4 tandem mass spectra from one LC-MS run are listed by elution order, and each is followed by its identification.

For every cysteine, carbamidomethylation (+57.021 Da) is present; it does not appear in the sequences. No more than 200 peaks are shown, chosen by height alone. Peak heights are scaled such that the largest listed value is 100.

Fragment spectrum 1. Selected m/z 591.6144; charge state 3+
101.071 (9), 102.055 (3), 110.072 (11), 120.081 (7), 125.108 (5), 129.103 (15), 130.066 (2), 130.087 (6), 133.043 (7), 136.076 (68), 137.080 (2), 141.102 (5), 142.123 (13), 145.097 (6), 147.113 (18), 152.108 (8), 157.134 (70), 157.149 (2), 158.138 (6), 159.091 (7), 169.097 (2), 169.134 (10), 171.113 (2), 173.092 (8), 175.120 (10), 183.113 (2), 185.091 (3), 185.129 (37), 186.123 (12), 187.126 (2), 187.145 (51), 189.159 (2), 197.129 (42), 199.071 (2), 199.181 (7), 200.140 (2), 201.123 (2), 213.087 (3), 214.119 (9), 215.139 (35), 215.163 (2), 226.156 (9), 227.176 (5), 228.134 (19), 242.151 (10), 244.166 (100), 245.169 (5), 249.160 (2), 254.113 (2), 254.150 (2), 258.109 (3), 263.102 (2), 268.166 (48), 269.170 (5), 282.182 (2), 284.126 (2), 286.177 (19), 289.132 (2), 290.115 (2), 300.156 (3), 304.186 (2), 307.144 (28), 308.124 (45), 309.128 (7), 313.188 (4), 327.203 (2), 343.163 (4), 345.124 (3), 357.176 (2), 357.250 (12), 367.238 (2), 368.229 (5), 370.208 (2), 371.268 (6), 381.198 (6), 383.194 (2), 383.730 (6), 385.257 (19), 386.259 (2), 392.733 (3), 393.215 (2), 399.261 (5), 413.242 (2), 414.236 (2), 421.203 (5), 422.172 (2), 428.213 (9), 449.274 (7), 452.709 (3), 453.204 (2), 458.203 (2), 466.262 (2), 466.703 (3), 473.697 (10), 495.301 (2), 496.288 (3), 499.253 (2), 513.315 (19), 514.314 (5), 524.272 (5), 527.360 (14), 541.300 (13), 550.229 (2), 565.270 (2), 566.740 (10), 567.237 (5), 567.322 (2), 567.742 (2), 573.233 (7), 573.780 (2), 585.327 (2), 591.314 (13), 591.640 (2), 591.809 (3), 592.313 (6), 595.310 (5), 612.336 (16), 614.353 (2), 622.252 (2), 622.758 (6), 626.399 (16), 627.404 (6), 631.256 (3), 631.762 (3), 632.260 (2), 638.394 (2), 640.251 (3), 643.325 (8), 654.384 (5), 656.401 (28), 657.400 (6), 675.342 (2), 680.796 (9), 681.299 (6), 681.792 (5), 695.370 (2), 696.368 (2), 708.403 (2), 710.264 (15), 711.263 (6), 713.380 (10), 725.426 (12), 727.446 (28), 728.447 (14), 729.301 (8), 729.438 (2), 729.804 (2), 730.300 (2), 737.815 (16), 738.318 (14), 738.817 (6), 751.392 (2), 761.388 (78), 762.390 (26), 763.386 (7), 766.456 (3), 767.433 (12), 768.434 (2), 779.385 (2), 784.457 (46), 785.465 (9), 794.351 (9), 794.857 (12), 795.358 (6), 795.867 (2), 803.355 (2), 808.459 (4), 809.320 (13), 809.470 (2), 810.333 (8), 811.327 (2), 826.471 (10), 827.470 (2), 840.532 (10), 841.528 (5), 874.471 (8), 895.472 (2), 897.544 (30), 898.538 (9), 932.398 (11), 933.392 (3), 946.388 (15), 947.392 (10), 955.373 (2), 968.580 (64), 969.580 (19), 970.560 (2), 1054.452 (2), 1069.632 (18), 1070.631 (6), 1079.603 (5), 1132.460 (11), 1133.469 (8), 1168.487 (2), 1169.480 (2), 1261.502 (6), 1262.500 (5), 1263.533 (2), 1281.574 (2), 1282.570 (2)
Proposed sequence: ALLNVEWHVCQDCK via the M+1 peak (confidence 0.99)
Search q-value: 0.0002; Observed mass: 1771.821 Da (M+1 peak)
Labelled peaks: 101.07: imm Q; 102.06: imm E; 110.07: imm H; 129.10: y1-H2O; 130.09: y1-NH3; 133.04: imm C(cam); 147.11: y1; 157.13: a2; 158.14: a2 13C; 159.09: imm W; 185.13: b2; 289.13: y2-H2O; 290.12: y2-NH3; 307.14: y2; 327.20: internal LNV; 343.16: internal NVE; 422.17: y3; 473.70: y7++; 550.23: y4; 566.74: y8++; 567.24: y8++ 13C; 567.74: y8++ 13C2; 622.25: y9-H2O++; 622.76: y9-H2O++ 13C; 631.26: y9++; 631.76: y9++ 13C; 632.26: y9++ 13C2; 680.80: y10++; 681.30: y10++ 13C; 710.26: y5; 711.26: y5 13C; 729.30: y11-NH3++; 729.80: y11-NH3++ 13C; 730.30: y11-NH3++ 13C2; 737.82: y11++; 738.32: y11++ 13C; 738.82: y11++ 13C2; 794.35: y12++; 794.86: y12++ 13C; 795.36: y12++ 13C2; 809.32: y6; 946.39: y7; 947.39: y7 13C; 1132.46: y8; 1133.47: y8 13C; 1261.50: y9; 1262.50: y9 13C

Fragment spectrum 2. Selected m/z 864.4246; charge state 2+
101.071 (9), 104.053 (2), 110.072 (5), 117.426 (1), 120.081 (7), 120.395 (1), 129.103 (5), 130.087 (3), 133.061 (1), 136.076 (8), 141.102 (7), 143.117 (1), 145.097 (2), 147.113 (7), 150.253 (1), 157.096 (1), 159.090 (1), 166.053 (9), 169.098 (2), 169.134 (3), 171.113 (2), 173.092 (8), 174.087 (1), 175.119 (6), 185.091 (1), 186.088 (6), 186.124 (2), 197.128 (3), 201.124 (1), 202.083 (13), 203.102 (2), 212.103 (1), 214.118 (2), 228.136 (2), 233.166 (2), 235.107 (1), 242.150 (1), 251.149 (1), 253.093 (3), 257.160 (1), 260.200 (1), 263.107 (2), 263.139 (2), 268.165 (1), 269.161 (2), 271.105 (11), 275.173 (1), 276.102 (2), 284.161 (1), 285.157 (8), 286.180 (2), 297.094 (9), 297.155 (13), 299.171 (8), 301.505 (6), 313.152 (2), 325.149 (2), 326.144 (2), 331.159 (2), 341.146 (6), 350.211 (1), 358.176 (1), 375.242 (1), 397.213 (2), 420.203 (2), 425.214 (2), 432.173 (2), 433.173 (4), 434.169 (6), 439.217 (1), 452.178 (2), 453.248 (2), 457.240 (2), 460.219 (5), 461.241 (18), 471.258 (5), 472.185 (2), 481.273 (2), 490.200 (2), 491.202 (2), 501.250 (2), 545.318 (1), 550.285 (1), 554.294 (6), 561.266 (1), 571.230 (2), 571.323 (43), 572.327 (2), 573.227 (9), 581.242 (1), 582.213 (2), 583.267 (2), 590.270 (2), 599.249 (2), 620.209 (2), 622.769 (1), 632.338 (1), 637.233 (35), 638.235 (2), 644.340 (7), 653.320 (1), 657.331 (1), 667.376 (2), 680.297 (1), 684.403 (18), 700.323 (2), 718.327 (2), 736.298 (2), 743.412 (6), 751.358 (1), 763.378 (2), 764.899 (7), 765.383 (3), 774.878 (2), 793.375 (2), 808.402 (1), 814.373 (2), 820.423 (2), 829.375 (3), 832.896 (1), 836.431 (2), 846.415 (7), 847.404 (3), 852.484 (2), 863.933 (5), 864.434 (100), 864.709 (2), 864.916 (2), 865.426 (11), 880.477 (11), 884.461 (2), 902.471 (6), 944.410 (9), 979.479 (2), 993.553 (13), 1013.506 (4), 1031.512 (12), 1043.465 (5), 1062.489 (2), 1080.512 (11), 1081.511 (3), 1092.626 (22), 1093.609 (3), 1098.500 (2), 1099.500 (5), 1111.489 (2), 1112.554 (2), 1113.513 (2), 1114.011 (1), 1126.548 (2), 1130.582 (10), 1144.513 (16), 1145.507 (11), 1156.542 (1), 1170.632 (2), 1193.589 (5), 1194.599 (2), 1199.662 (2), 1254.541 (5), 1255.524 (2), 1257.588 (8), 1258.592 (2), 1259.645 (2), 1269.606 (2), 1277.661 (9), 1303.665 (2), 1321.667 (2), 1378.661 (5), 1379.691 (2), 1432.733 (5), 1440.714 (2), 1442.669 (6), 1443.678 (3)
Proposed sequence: TAIGQITVDM(+15.99)VYGGMR (confidence 0.90)
Precursor mass error: -2.1 ppm; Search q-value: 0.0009; Observed mass: 1726.835 Da; Cleavage: one end was not made by the enzyme
Labelled peaks: 101.07: imm Q; 104.05: imm M; 136.08: imm Y; 145.10: a2; 173.09: b2; 175.12: y1; 268.17: b3-H2O; 286.18: b3; 420.20: y4; 453.25: b5-H2O; 471.26: b5; 583.27: y5; 667.38: b7-H2O; 829.38: y7; 864.43: precursor++; 944.41: y8; 1043.47: y9; 1080.51: y10-CH4SO; 1081.51: y10-CH4SO 13C; 1144.51: y10; 1145.51: y10 13C; 1257.59: y11; 1258.59: y11 13C; 1321.67: y12-CH4SO; 1442.67: y13; 1443.68: y13 13C

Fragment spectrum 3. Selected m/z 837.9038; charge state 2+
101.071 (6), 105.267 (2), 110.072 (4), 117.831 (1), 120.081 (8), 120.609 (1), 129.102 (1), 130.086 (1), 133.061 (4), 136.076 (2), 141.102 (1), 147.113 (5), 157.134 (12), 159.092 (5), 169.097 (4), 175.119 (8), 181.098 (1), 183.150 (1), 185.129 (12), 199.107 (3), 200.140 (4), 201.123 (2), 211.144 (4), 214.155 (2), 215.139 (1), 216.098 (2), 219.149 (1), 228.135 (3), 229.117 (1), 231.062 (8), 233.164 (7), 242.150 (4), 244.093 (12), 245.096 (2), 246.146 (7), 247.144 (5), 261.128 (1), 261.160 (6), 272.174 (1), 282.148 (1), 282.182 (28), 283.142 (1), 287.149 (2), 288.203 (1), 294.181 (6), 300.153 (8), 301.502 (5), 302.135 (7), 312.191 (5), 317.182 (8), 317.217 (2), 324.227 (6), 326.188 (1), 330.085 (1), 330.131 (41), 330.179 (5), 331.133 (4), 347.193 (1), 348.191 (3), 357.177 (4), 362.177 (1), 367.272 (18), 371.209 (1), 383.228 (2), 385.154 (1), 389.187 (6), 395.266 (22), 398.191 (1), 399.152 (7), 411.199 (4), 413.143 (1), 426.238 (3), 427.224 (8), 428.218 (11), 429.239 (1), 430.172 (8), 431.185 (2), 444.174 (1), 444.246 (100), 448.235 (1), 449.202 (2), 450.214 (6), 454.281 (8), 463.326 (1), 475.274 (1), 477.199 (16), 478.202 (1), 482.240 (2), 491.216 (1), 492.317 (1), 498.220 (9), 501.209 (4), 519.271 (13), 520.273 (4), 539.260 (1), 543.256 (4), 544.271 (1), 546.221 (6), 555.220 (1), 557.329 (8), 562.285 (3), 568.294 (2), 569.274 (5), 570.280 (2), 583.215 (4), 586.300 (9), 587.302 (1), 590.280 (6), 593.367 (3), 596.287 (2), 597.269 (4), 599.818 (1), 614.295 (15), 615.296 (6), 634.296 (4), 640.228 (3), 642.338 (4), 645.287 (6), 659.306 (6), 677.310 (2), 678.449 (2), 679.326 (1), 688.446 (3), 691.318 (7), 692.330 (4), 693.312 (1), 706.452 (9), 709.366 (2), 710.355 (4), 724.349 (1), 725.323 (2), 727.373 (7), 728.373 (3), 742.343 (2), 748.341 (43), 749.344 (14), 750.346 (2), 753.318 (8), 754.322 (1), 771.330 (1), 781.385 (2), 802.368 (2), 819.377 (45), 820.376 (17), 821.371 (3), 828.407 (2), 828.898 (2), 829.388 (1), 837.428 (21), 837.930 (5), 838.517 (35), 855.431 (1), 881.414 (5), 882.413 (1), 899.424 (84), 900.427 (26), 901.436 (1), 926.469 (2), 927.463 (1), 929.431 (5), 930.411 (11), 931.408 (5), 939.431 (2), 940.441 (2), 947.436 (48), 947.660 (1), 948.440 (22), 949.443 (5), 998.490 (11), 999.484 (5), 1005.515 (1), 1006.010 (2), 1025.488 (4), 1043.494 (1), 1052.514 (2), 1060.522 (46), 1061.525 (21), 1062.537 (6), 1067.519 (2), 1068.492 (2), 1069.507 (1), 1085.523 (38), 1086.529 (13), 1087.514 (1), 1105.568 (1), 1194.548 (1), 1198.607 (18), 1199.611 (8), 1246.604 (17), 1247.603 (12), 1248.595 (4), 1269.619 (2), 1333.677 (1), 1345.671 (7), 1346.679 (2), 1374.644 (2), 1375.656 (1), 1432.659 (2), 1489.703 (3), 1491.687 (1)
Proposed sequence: ALDQWLQAGGDACLR via the M+1 peak (confidence 0.90)
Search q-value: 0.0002; Observed mass: 1673.793 Da (M+1 peak)
Labelled peaks: 101.07: imm Q; 157.13: a2; 159.09: imm W; 175.12: y1; 185.13: b2; 244.09: internal GDA; 245.10: internal GDA 13C; 282.15: b3-H2O; 288.20: y2; 300.15: b3; 357.18: internal LDQ; 428.22: b4; 430.17: internal DQW; 448.24: y3; 519.27: y4; 520.27: y4 13C; 543.26: internal LDQW; 586.30: a5; 587.30: a5 13C; 596.29: b5-H2O; 597.27: b5-NH3; 614.30: b5; 615.30: b5 13C; 634.30: y5; 679.33: y12-NH3++; 691.32: y6; 709.37: b6-H2O; 710.36: b6-NH3; 727.37: b6; 728.37: b6 13C; 748.34: y7; 749.34: y7 13C; 750.35: y7 13C2; 819.38: y8; 820.38: y8 13C; 828.41: precursor-H2O++; 828.90: precursor-NH3++; 855.43: b7; 926.47: b8; 929.43: y9-H2O; 930.41: y9-NH3; 931.41: y9-NH3 13C; 947.44: y9; 948.44: y9 13C; 949.44: y9 13C2; 1043.49: y10-NH3; 1060.52: y10; 1061.53: y10 13C; 1062.54: y10 13C2; 1246.60: y11; 1247.60: y11 13C; 1374.64: y12; 1375.66: y12 13C; 1489.70: y13

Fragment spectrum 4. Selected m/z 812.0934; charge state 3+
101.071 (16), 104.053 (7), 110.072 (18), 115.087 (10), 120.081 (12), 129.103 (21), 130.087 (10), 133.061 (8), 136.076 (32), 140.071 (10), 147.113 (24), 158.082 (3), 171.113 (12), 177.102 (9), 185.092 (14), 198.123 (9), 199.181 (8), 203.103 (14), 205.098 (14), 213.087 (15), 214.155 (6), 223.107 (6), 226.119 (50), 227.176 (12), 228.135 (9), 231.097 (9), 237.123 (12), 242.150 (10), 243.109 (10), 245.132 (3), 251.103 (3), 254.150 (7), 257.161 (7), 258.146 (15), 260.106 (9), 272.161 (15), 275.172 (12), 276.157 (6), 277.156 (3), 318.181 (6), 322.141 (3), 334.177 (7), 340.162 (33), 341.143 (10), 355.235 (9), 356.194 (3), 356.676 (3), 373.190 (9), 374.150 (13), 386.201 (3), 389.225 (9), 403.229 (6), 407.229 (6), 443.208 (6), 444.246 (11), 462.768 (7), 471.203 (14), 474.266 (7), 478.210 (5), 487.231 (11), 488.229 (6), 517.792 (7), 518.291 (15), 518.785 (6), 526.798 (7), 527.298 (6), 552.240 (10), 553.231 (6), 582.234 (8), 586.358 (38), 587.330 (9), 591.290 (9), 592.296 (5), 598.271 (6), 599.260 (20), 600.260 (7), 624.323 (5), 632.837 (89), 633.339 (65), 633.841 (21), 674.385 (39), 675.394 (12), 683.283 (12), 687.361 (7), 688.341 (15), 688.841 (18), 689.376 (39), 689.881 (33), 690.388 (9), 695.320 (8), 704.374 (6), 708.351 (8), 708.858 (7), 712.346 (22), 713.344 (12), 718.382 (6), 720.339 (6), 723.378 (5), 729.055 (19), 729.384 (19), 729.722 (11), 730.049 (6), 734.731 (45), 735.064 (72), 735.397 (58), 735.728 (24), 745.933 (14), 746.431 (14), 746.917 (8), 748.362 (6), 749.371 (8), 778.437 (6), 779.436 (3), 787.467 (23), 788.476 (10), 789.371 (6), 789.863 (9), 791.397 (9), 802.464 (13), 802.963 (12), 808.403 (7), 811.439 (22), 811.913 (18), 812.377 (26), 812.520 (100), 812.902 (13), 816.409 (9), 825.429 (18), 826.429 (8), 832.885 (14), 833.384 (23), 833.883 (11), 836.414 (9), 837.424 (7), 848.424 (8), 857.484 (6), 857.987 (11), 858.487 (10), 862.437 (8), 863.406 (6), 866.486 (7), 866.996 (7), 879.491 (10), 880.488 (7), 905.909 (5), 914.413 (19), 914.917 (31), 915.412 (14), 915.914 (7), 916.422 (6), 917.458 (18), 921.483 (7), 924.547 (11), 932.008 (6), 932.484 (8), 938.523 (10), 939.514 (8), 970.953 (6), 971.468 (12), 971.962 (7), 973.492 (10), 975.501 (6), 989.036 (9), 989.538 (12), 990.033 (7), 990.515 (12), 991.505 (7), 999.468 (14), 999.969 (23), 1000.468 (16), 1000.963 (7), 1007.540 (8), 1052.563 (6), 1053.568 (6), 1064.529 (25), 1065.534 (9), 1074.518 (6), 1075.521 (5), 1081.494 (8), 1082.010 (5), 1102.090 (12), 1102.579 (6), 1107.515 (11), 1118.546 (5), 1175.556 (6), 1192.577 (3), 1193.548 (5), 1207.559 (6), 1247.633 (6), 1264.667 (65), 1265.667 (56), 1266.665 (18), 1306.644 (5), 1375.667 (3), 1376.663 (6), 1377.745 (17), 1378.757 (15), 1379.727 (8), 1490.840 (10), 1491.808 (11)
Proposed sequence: ETPQNMQIILPDQHISLAQQK via the M+2 peak (confidence 0.98)
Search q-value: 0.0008; Observed mass: 2433.258 Da (M+2 peak)
Labelled peaks: 101.07: imm Q; 104.05: imm M; 110.07: imm H; 129.10: y1-H2O; 130.09: y1-NH3; 147.11: y1; 203.10: a2; 213.09: b2-H2O; 231.10: b2; 254.15: internal SLA-H2O; 257.16: y2-H2O; 258.15: y2-NH3; 272.16: internal SLA; 275.17: y2; 340.16: internal PQN; 355.24: internal QII; 373.19: internal MQI; 374.15: internal QNM; 386.20: y3-NH3; 403.23: y3; 462.77: y8++; 471.20: internal PQNM; 474.27: y4; 487.23: internal NMQI; 517.79: y9-H2O++; 518.29: y9-NH3++; 526.80: y9++; 527.30: y9++ 13C; 552.24: b5-H2O; 553.23: b5-NH3; 591.29: internal PDQHI; 592.30: internal PDQHI 13C; 599.26: internal PQNMQ; 600.26: internal PQNMQ 13C; 624.32: y11-NH3++; 632.84: y11++; 633.34: y11++ 13C; 633.84: y11++ 13C2; 674.39: y6; 675.39: y6 13C; 683.28: b6-H2O; 689.38: y12++; 689.88: y12++ 13C; 690.39: y12++ 13C2; 712.35: internal PQNMQI; 713.34: internal PQNMQI 13C; 734.73: y19+++; 735.06: y19+++ 13C; 735.40: y19+++ 13C2; 735.73: y19+++ 13C3; 787.47: y7; 788.48: y7 13C; 802.46: y14++; 802.96: y14++ 13C; 857.48: y15-H2O++; 857.99: y15-NH3++; 858.49: y15-NH3++ 13C; 866.49: y15++; 932.01: y16++; 989.04: y17++; 989.54: y17++ 13C; 990.03: y17++ 13C2; 1247.63: b11-H2O; 1264.67: y11; 1265.67: y11 13C; 1266.67: y11 13C2; 1377.75: y12; 1378.76: y12 13C; 1490.84: y13

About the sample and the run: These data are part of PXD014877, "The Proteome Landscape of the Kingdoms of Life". Proteolytic enzyme: trypsin. Spectra were acquired by HCD fragmentation; the instrument was Q Exactive.